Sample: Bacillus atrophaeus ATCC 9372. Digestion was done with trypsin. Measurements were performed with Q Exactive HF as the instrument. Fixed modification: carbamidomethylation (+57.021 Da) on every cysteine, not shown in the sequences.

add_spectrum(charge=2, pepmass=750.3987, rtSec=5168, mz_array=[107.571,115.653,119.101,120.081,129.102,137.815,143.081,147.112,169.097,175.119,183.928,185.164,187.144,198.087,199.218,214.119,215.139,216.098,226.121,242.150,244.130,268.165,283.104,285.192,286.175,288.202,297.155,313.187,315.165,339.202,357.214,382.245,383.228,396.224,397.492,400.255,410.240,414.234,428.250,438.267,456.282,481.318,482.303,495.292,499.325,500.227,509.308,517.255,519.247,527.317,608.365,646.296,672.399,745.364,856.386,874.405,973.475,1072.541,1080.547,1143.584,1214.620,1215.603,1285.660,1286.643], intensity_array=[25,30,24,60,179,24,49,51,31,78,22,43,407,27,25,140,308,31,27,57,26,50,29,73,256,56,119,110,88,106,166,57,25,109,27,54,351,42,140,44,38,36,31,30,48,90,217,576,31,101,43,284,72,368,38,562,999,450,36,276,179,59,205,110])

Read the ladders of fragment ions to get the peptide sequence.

Since the precursor at m/z 750.3987 has charge 2+, its neutral mass is 1498.783 Da.

y fragments, read from the C-terminus, starting with one water and one proton (19.018):
y1 175.119: +156.101 = R
y? 517.255: +342.136 = residues left unassigned
y? 646.296: +129.041 = E
y? 745.364: +99.068 = V
y? 874.405: +129.041 = E
y? 973.475: +99.070 = V
y? 1072.541: +99.066 = V
y? 1143.584: +71.043 = A
y? 1214.620: +71.036 = A
y? 1285.660: +71.040 = A
How far from the last y ion to MH+? 214.13 = possibly L/I + T (order not shown)

Series: b; read from: N-terminus; start: a proton (1.007):
b2 215.139: +214.132 = possibly L/I + T (order not shown)
b3 286.175: +71.036 = A
b4 357.214: +71.039 = A
b5 428.250: +71.036 = A
b6 527.317: +99.067 = V

From these steps alone: [gap 214.132]AAAVVEVE[gap 342.136]R.

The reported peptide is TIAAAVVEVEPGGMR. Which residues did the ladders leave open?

TI accounts for the 214.132 gap (calc. 214.132).
PGGM accounts for the 342.136 gap (calc. 342.136).
The whole peptide comes to 1498.781 Da, against 1498.783 measured.

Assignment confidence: almost certain, 99%
Assigned peaks: y9 = 973.475; y5 = 517.255; y8 = 874.405; y10 = 1072.541; a2 = 187.144; y7 = 745.364; b5-H2O = 410.240; b2 = 215.139; y6 = 646.296; y11 = 1143.584; b3 = 286.175; b6-H2O = 509.308; y13 = 1285.660; y12 = 1214.620; b4 = 357.214; b5 = 428.250; int AAA = 214.119; int AAAV = 313.187; b4-H2O = 339.202; b6 = 527.317; y5-NH3 = 500.227; y1 = 175.119; int AAV = 242.150; a5 = 400.255; b3-H2O = 268.165; int AA = 143.081; a6 = 499.325; y8-H2O = 856.386